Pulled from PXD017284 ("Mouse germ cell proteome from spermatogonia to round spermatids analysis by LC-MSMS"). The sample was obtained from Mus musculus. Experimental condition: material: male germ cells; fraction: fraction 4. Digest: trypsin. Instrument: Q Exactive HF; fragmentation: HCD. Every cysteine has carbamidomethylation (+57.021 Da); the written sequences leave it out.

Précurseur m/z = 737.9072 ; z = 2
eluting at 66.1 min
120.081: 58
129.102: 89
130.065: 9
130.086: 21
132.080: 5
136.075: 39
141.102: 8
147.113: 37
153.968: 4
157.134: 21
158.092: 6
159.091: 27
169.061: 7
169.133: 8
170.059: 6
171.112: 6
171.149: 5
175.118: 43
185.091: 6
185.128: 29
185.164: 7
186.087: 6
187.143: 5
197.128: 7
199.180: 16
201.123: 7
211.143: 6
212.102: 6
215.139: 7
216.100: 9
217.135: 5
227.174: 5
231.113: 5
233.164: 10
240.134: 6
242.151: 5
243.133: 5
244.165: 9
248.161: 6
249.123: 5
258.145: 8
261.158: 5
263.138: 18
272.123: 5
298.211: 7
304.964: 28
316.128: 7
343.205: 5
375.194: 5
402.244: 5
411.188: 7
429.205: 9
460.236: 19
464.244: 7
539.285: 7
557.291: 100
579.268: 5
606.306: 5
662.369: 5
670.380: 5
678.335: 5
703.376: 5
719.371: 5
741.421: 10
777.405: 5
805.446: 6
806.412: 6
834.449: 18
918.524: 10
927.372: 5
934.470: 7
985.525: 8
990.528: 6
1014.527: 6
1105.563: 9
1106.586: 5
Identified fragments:
147.113	y1 +K
460.236	y4 +PTD
557.291	y5 +P
670.380	y6 +L
985.525	y9 +SDL
805.446	b7
918.524	b8 +L
129.102	y1-H2O
130.086	y1-NH3
539.285	y5-H2O
411.188	PPTD internal
120.081	imm F
Match: KTFISDLLPPTDK
Confidence: fairly high
Monoisotopic mass: 1473.8079 Da
Intensity explained: 39%
Cleavages seen: 5 of 12
From protein: HEAT repeat-containing protein 3 (Heatr3, Q8BQM4)
Protein positions: 338-350
Taxon: Mus musculus
Order taken from the database: K1-I4, S5-L7, P10-D12